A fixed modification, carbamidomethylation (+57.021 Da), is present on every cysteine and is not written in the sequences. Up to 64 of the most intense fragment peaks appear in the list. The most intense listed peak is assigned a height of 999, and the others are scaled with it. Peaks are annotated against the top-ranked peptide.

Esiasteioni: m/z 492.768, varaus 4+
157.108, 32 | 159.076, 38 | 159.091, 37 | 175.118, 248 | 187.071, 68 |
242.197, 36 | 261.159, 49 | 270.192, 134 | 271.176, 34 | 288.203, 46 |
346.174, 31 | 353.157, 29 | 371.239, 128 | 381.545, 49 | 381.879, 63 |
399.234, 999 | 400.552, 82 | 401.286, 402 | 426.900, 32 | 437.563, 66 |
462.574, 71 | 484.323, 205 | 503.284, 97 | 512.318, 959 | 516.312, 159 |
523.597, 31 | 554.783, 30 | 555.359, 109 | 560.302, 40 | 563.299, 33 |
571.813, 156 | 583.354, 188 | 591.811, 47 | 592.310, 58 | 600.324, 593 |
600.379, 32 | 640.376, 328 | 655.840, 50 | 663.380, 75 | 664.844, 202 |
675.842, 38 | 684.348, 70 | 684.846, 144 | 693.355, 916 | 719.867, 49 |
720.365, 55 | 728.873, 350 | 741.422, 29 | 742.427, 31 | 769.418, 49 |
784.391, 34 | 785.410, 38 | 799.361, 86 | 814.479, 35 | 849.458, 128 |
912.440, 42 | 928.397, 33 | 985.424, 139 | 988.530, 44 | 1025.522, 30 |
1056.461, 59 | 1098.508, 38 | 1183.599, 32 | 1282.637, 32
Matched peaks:
b3: 399.234
b4: 512.318
y11 2+: 693.355
y9 2+: 600.324
y3: 401.286
y12 2+: 728.873
b6: 640.376
y1: 175.118
a4: 484.323
y10 2+: 664.844
b5: 583.354
y4: 516.312
y8 2+: 571.813
y11-NH3 2+: 684.846
b2: 270.192
y6: 849.458
a3: 371.239
a5: 555.359
y7 2+: 503.284
y9 3+: 400.552
y5: 663.380
y11 3+: 462.574
y11-H2O 2+: 684.348
internal GE: 187.071
y8 3+ 13C: 381.879
y9-NH3 2+ 13C: 592.310
y12-NH3 2+: 720.365
y10-H2O 2+: 655.840
y12-H2O 2+: 719.867
b7: 769.418
y8 3+: 381.545
y9-NH3 2+: 591.811
y2: 288.203
y7-NH3: 988.530
b10 2+: 560.302
y13 2+: 785.410
internal GE-CO: 159.076
Imm-W: 159.091
a2: 242.197
y2-NH3: 271.176
b13 2+: 784.391
y8-NH3 2+: 563.299
y1-H2O: 157.108
a7: 741.422
Top candidate: RLELAGEGHRWFDLIR (99%)
PTMs: none | Formula: C89H138N28O23 | Calculated mass: 1967.0490 Da | Source protein: RagB/SusD domain protein (Fjoh_1561, A5FJL9) | Location: 457-472 | Stretches of unproven order: R1-L2

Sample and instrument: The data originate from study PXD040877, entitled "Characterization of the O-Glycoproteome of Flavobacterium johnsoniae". The sample was prepared from Flavobacterium johnsoniae UW101. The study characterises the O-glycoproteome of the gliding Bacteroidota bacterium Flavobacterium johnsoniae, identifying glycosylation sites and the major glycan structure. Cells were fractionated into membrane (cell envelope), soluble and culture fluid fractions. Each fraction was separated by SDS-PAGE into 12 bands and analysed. Conditions of this sample: strain: UW101; extract: SDS-PAGE gel bands, trypsin digest. Cleaved with trypsin. Data were collected on Orbitrap Fusion Lumos.